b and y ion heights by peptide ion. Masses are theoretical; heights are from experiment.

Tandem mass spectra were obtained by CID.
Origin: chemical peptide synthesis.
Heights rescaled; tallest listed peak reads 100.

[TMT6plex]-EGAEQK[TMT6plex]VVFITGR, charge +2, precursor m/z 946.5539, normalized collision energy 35
add_peak(333.19, 6) (y3)
add_peak(359.21, 9) (b1)
add_peak(416.23, 4) (b2)
add_peak(446.27, 7) (y4)
add_peak(487.27, 9) (b3)
add_peak(551.32, 7) (b6++)
add_peak(574.87, 2) (y8++)
add_peak(593.34, 19) (y5)
add_peak(600.85, 14) (b7++)
add_peak(616.31, 18) (b4)
add_peak(638.90, 26) (y9++)
add_peak(650.39, 23) (b8++)
add_peak(692.41, 18) (y6)
add_peak(703.42, 6) (y10++)
add_peak(723.92, 37) (b9++)
add_peak(738.94, 4) (y11++)
add_peak(744.37, 8) (b5)
add_peak(767.45, 100) (y12++)
add_peak(780.46, 32) (b10++)
add_peak(791.48, 13) (y7)
add_peak(830.99, 13) (b11++)
add_peak(859.50, 16) (b12++)
add_peak(1101.63, 15) (b6)
add_peak(1148.74, 10) (y8)
add_peak(1200.70, 18) (b7)
add_peak(1276.79, 22) (y9)
add_peak(1299.77, 25) (b8)
add_peak(1405.84, 11) (y10)
add_peak(1446.84, 15) (b9)
add_peak(1476.87, 5) (y11)
add_peak(1533.90, 20) (y12)
add_peak(1559.92, 12) (b10)
add_peak(1660.97, 5) (b11)
add_peak(1717.99, 13) (b12)

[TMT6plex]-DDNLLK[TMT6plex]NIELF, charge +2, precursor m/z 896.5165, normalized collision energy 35
add_peak(345.20, 5) (b1)
add_peak(460.22, 15) (b2)
add_peak(574.27, 5) (b3)
add_peak(579.35, 14) (b6++)
add_peak(636.37, 38) (b7++)
add_peak(687.35, 7) (b4)
add_peak(692.91, 42) (b8++)
add_peak(757.43, 100) (b9++)
add_peak(800.44, 19) (b5)
add_peak(813.98, 78) (b10++)
add_peak(992.60, 10) (y6)
add_peak(1105.68, 7) (y7)
add_peak(1157.69, 2) (b6)
add_peak(1218.77, 3) (y8)
add_peak(1271.74, 2) (b7)
add_peak(1332.81, 13) (y9)
add_peak(1384.82, 1) (b8)
add_peak(1447.84, 6) (y10)

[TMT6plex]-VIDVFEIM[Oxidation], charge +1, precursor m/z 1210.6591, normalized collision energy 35
add_peak(442.32, 4) (b2)
add_peak(557.35, 36) (b3)
add_peak(656.42, 24) (b4)
add_peak(803.49, 25) (b5)
add_peak(932.53, 91) (b6)
add_peak(1045.61, 100) (b7)

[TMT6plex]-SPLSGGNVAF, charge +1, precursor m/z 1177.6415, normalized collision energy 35
add_peak(527.34, 10) (b3)
add_peak(614.37, 11) (b4)
add_peak(651.31, 3) (y7)
add_peak(671.39, 7) (b5)
add_peak(728.41, 7) (b6)
add_peak(842.46, 48) (b7)
add_peak(861.45, 48) (y9)
add_peak(941.53, 80) (b8)
add_peak(1012.56, 100) (b9)

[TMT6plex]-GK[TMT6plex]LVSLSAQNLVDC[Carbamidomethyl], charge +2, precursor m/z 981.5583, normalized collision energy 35
add_peak(393.14, 2) (y3)
add_peak(506.23, 2) (y4)
add_peak(572.38, 9) (b7++)
add_peak(607.90, 3) (b8++)
add_peak(644.45, 6) (b2)
add_peak(671.93, 32) (b9++)
add_peak(728.95, 100) (b10++)
add_peak(757.53, 8) (b3)
add_peak(785.49, 97) (b11++)
add_peak(835.02, 52) (b12++)
add_peak(838.47, 2) (y13++)
add_peak(856.60, 20) (b4)
add_peak(892.54, 64) (b13++)
add_peak(906.40, 2) (y8)
add_peak(943.63, 9) (b5)
add_peak(1056.72, 9) (b6)
add_peak(1143.75, 6) (b7)
add_peak(1214.79, 6) (b8)
add_peak(1342.85, 6) (b9)
add_peak(1456.89, 2) (b10)

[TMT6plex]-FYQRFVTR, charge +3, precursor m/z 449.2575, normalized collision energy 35
add_peak(175.12, 21) (y1)
add_peak(188.12, 2) (y3++)
add_peak(261.66, 3) (y4++)
add_peak(276.17, 24) (y2)
add_peak(339.71, 5) (y5++)
add_peak(375.24, 41) (y3)
add_peak(377.24, 25) (b1)
add_peak(403.74, 8) (y6++)
add_peak(412.73, 80) (b4++)
add_peak(485.27, 13) (y7++)
add_peak(486.27, 16) (b5++)
add_peak(522.30, 100) (y4)
add_peak(535.80, 57) (b6++)
add_peak(540.30, 49) (b2)
add_peak(586.33, 70) (b7++)
add_peak(668.36, 14) (b3)

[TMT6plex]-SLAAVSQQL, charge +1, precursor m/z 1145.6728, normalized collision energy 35
add_peak(430.29, 18) (b2)
add_peak(501.32, 40) (b3)
add_peak(572.36, 70) (b4)
add_peak(671.43, 97) (b5)
add_peak(758.46, 36) (b6)
add_peak(829.48, 2) (y8)
add_peak(886.52, 41) (b7)
add_peak(1014.58, 100) (b8)

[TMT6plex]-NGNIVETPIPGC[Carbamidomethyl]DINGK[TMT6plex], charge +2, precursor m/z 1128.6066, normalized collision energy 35
add_peak(344.21, 2) (b1)
add_peak(376.28, 2) (y1)
add_peak(401.23, 3) (b2)
add_peak(433.30, 5) (y2)
add_peak(515.28, 14) (b3)
add_peak(547.34, 6) (y3)
add_peak(601.82, 4) (y9++)
add_peak(628.36, 21) (b4)
add_peak(660.42, 15) (y4)
add_peak(727.43, 22) (b5)
add_peak(775.45, 3) (y5)
add_peak(856.47, 38) (b6)
add_peak(935.48, 4) (y6)
add_peak(957.00, 2) (y16++)
add_peak(957.52, 39) (b7)
add_peak(992.50, 5) (y7)
add_peak(1054.57, 3) (b8)
add_peak(1089.56, 100) (y8)
add_peak(1167.66, 38) (b9)
add_peak(1202.64, 3) (y9)
add_peak(1299.69, 40) (y10)
add_peak(1400.74, 19) (y11)
add_peak(1481.76, 1) (b12)
add_peak(1529.78, 9) (y12)
add_peak(1596.79, 8) (b13)
add_peak(1628.85, 6) (y13)
add_peak(1709.87, 1) (b14)
add_peak(1823.92, 2) (b15)

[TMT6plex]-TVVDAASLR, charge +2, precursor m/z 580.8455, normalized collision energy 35
add_peak(175.12, 4) (y1)
add_peak(288.20, 1) (y2)
add_peak(331.22, 8) (b1)
add_peak(375.24, 1) (y3)
add_peak(430.29, 9) (b2)
add_peak(446.27, 1) (y4)
add_peak(517.31, 100) (y5)
add_peak(529.35, 7) (b3)
add_peak(632.34, 5) (y6)
add_peak(644.38, 94) (b4)
add_peak(715.42, 8) (b5)
add_peak(731.40, 9) (y7)
add_peak(786.46, 11) (b6)
add_peak(830.47, 12) (y8)
add_peak(873.49, 11) (b7)
add_peak(986.57, 3) (b8)

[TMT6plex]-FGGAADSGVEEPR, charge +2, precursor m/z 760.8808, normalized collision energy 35
add_peak(272.17, 48) (y2)
add_peak(377.24, 11) (b1)
add_peak(401.21, 9) (y3)
add_peak(434.26, 5) (b2)
add_peak(491.28, 6) (b3)
add_peak(530.26, 1) (y4)
add_peak(562.32, 11) (b4)
add_peak(629.33, 1) (y5)
add_peak(633.36, 10) (b5)
add_peak(686.35, 4) (y6)
add_peak(748.38, 79) (b6)
add_peak(773.38, 100) (y7)
add_peak(835.41, 4) (b7)
add_peak(888.41, 6) (y8)
add_peak(892.44, 12) (b8)
add_peak(959.44, 7) (y9)
add_peak(991.50, 13) (b9)
add_peak(1030.48, 3) (y10)
add_peak(1087.50, 8) (y11)
add_peak(1120.55, 32) (b10)
add_peak(1144.52, 23) (y12)
add_peak(1249.59, 81) (b11)
add_peak(1346.64, 3) (b12)

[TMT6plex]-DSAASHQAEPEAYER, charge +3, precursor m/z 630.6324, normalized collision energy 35
add_peak(269.63, 5) (y4++)
add_peak(304.16, 2) (y2)
add_peak(345.20, 8) (b1)
add_peak(382.68, 4) (y6++)
add_peak(399.70, 11) (b6++)
add_peak(432.23, 5) (b2)
add_peak(447.20, 1) (y7++)
add_peak(463.73, 55) (b7++)
add_peak(467.22, 5) (y3)
add_peak(482.72, 4) (y8++)
add_peak(499.25, 37) (b8++)
add_peak(503.27, 5) (b3)
add_peak(538.26, 16) (y4)
add_peak(546.75, 3) (y9++)
add_peak(563.77, 100) (b9++)
add_peak(574.30, 10) (b4)
add_peak(612.30, 18) (b10++)
add_peak(615.28, 14) (y10++)
add_peak(658.80, 2) (y11++)
add_peak(661.34, 18) (b5)
add_peak(667.30, 3) (y5)
add_peak(676.82, 6) (b11++)
add_peak(694.32, 3) (y12++)
add_peak(712.34, 2) (b12++)
add_peak(729.83, 2) (y13++)
add_peak(764.36, 75) (y6)
add_peak(773.35, 6) (y14++)
add_peak(793.87, 3) (b13++)
add_peak(798.39, 15) (b6)
add_peak(858.39, 12) (b14++)
add_peak(893.40, 19) (y7)
add_peak(926.45, 1) (b7)
add_peak(964.44, 38) (y8)
add_peak(997.49, 1) (b8)
add_peak(1092.50, 8) (y9)
add_peak(1126.53, 3) (b9)

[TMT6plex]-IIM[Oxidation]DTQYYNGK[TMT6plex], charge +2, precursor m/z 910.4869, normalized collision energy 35
add_peak(343.25, 22) (b1)
add_peak(376.28, 16) (y1)
add_peak(433.30, 14) (y2)
add_peak(456.34, 24) (b2)
add_peak(501.27, 1) (y6++)
add_peak(547.34, 19) (y3)
add_peak(603.37, 6) (b3)
add_peak(682.82, 6) (y9++)
add_peak(710.40, 33) (y4)
add_peak(718.40, 55) (b4)
add_peak(739.36, 3) (y10++)
add_peak(819.45, 4) (b5)
add_peak(873.47, 27) (y5)
add_peak(947.51, 12) (b6)
add_peak(1001.53, 14) (y6)
add_peak(1102.57, 100) (y7)
add_peak(1110.57, 13) (b7)
add_peak(1217.60, 18) (y8)
add_peak(1273.63, 12) (b8)
add_peak(1364.64, 13) (y9)
add_peak(1387.68, 6) (b9)
add_peak(1444.70, 10) (b10)
add_peak(1477.72, 24) (y10)